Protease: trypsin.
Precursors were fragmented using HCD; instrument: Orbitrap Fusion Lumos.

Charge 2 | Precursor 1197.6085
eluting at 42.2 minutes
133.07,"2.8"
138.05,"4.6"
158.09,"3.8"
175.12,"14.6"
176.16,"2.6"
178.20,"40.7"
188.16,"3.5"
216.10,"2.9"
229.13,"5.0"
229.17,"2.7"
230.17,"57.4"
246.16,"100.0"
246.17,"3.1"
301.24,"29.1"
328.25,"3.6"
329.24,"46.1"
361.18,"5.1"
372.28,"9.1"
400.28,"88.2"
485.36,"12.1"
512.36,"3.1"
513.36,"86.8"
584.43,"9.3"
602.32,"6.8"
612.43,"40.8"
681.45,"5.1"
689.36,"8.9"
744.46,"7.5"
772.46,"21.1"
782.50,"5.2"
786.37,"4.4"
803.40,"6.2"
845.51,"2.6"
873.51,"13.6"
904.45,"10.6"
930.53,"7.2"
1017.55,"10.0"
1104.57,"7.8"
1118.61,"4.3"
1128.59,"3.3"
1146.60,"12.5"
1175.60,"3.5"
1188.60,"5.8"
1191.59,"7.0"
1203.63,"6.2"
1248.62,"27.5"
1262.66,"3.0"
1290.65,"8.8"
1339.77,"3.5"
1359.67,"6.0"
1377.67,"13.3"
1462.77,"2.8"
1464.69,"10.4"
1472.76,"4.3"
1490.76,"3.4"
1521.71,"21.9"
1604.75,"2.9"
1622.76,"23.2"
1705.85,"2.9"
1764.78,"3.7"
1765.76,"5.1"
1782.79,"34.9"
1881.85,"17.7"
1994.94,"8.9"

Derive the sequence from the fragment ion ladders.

The 2+ precursor ion, m/z 1197.6085, has neutral mass 2393.202 Da.

From a start of water plus a proton (19.018), the y ions read from the C-terminal end:
y1 175.12: +156.10 = R
y2 246.16: +71.04 = A
y3 361.18: +115.02 = D
y5 602.32: +241.14 = a gap (could be L/I + Q, in either order)
y6 689.36: +87.04 = S
y7 803.40: +114.04 = N
y8 904.45: +101.05 = T
y10 1104.57: +200.12 = a gap (could be L/I + S, or T + V, in either order)
y11 1191.59: +87.02 = S
y12 1248.62: +57.03 = G
y14 1464.69: +216.07 = a gap (could be D + T, or E + S, in either order)
y15 1521.71: +57.02 = G
y16 1622.76: +101.05 = T
y17 1782.79: +160.03 = C(+57.02)
y18 1881.85: +99.06 = V
y19 1994.94: +113.09 = L/I
From the last y ion to the whole peptide (MH+): 399.27 = a gap (could be A + V, or G + L/I, after taking off the terminal +229.16, in either order)

The b ions, taken from the N-terminus, build up from a proton (1.007):
b1 329.24: +328.23 = V with the terminal +229.16
b2 400.28: +71.04 = A
b3 513.36: +113.08 = L/I
b4 612.43: +99.07 = V
b5 772.46: +160.03 = C(+57.02)
b6 873.51: +101.05 = T
b7 930.53: +57.02 = G
b8 1017.55: +87.02 = S
b9 1146.60: +129.05 = E
b10 1203.63: +57.03 = G
b11 1290.65: +87.02 = S
b13 1490.76: +200.11 = a gap (could be L/I + S, or T + V, in either order)
b15 1705.85: +215.09 = a gap (could be N + T, or Q + S, in either order)

Together the steps give [TMT6plex]-VALVC[Carbamidomethyl]TGSEGS<200.11>TNS<241.14>DAR, with each open stretch written as its mass. L = Leu or Ile.

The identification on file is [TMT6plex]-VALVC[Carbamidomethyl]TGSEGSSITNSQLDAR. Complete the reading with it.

200.11: SI, 200.116 by calculation
241.14: QL, 241.143 by calculation
The whole peptide comes to 2393.206 Da, against 2393.202 measured.

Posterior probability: 99%
Explained peaks:
  158.09 y1-NH3+
  175.12 y1+
  216.10 int(TN)
  229.13 y2-NH3+
  230.17 intact tag
  246.16 y2+
  301.24 a1+
  329.24 b1+
  361.18 y3+
  372.28 a2+
  400.28 b2+
  485.36 a3+
  513.36 b3+
  584.43 a4+
  602.32 y5+
  612.43 b4+
  689.36 y6+
  744.46 a5+
  772.46 b5+
  786.37 y7-NH3+
  803.40 y7+
  845.51 a6+
  873.51 b6+
  904.45 y8+
  930.53 b7+
  1017.55 b8+
  1104.57 y10+
  1118.61 a9+
  1128.59 b9-H2O+
  1146.60 b9+
  1188.60 p-H2O++
  1191.59 y11+
  1203.63 b10+
  1248.62 y12+
  1262.66 a11+
  1290.65 b11+
  1359.67 b12-H2O+
  1462.77 a13+
  1464.69 y14+
  1472.76 b13-H2O+
  1490.76 b13+
  1521.71 y15+
  1604.75 y16-H2O+
  1622.76 y16+
  1705.85 b15+
  1764.78 y17-H2O+
  1765.76 y17-NH3+
  1782.79 y17+
  1881.85 y18+
  1994.94 y19+